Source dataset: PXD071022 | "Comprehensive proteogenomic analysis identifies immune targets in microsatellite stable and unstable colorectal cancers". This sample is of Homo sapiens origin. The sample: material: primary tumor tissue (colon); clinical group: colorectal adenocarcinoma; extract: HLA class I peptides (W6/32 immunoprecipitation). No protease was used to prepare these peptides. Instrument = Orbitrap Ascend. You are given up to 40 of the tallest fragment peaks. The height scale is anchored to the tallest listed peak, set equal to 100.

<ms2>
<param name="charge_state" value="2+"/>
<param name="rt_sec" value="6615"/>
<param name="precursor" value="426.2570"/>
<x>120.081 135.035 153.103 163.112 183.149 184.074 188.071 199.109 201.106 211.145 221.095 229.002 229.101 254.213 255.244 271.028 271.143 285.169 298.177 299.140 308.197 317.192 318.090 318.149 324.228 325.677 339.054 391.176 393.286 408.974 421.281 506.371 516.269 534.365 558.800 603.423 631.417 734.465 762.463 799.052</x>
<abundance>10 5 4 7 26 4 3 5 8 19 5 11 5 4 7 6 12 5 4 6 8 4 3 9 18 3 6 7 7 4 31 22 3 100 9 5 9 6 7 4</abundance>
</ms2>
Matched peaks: 221.095 (y2 +MA), 318.149 (y3 +P), 211.145 (b2 +LP), 324.228 (b3 +L), 421.281 (b4 +P), 534.365 (b5 +L), 631.417 (b6 +P), 762.463 (b7 +M), 183.149 (a2), 393.286 (a4), 506.371 (a5), 603.423 (a6), 734.465 (a7), 201.106 (internal PM-28), 229.101 (internal PM), 308.197 (internal PLP)
Top hit: LPLPLPMA
How sure: 0.98
Mods: none; Molecular formula: C41H70N8O9S; Mass error: +0.9 ppm; Explained intensity: 68%; Cleavages seen: 6 of 7; Protein: Angiomotin-like protein 1 (AMOTL1, Q8IY63); Location: 407-414; Measured neutral mass: 850.499 Da